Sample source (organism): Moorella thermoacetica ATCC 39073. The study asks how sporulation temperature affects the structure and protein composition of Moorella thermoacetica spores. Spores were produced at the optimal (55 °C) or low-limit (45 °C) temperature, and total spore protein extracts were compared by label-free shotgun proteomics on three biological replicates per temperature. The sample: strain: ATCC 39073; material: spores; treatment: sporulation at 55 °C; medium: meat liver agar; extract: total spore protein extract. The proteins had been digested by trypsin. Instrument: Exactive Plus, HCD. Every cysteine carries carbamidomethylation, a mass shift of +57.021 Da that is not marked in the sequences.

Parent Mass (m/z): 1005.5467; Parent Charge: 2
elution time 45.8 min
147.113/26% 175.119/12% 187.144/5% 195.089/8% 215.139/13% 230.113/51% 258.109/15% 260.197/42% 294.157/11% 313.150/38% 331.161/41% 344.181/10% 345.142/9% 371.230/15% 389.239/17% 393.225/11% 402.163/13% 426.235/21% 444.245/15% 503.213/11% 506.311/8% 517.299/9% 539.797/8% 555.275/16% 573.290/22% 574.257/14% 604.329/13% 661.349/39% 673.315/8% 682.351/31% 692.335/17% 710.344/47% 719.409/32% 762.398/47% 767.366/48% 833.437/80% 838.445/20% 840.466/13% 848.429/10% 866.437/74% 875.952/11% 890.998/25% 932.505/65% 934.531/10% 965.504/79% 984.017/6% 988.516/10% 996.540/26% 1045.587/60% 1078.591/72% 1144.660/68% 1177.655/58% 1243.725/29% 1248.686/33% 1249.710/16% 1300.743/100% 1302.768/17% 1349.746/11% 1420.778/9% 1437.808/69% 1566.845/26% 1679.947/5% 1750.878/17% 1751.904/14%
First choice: TQTLEHGVVIVATGSQEIK 99%
Elemental formula: C87H148N24O30; Calculated monoisotopic mass: 2009.0793 Da; Bond coverage: 17 of 18; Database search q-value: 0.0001; Measured neutral mass: 2009.079 Da
Ions assigned:
147.113: y1
260.197: y2
389.239: y3
517.299: y4
604.329: y5
661.349: y6
762.398: y7
833.437: y8
932.505: y9
1045.587: y10
1144.660: y11
1243.725: y12
1300.743: y13
1437.808: y14
719.409: y14++
1566.845: y15
1679.947: y16
840.466: y16++
890.998: y17++
230.113: b2
331.161: b3
444.245: b4
573.290: b5
710.344: b6
767.366: b7
866.437: b8
965.504: b9
1078.591: b10
539.797: b10++
1177.655: b11
1248.686: b12
1349.746: b13
1750.878: b17
875.952: b17++
371.230: y3-H2O
1420.778: y14-NH3
313.150: b3-H2O
426.235: b4-H2O
555.275: b5-H2O
692.335: b6-H2O
848.429: b8-H2O
682.351: a6
838.445: a8
996.540: parent-H2O++
187.144: internal TL-CO
195.089: internal HG
215.139: internal TL
258.109: internal QE
294.157: internal HGV
344.181: internal TLE
345.142: internal SQE
393.225: internal HGVV
402.163: internal GSQE